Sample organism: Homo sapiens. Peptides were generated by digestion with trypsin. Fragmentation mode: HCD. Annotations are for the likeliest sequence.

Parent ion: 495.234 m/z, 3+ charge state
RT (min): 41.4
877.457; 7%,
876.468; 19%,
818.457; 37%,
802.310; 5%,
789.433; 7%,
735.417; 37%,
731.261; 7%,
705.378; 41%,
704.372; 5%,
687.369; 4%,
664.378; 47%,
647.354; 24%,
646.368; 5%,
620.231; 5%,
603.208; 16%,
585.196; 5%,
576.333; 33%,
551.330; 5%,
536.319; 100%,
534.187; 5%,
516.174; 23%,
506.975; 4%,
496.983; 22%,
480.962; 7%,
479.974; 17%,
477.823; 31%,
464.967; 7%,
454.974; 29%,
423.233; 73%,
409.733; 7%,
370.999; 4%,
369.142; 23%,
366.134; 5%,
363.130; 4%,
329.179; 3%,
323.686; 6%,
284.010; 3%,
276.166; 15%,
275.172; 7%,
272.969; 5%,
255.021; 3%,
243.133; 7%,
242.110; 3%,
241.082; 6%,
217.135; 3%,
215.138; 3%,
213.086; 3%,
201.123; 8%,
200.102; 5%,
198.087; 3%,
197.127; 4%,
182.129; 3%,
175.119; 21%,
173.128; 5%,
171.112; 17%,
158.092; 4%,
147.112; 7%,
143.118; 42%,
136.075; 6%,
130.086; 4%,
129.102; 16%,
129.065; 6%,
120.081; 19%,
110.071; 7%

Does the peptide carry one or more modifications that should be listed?
Yes, it is modified: oxidation on M4.

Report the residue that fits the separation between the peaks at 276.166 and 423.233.
The step is 147.067; phenylalanine (F) has residue mass 147.068 and matches it.

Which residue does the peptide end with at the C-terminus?
Arginine [R].

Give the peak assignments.
175.119,y1
276.166,y2
423.233,y3
536.319,y4
664.378,y5
735.417,y6
534.187,b4
158.092,y1-NH3
646.368,y5-H2O
647.354,y5-NH3
323.686,y5-H2O++
241.082,b2-H2O
369.142,b3-H2O
516.174,b4-H2O
603.208,b5-H2O
731.261,b6-H2O
802.310,b7-H2O
200.102,int(QA)
120.081,imm(F)

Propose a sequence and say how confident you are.
EEQM(+15.99)SQAQLFTR - confident, 99%

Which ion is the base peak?
Ion: y4. m/z: 536.319. Corresponds to the last 4 residues (LFTR), charge 1+.

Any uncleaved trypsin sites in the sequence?
No missed sites.

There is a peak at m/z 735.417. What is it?
The peak at m/z 735.417 is y6: the last 6 residues (AQLFTR), charge 1+.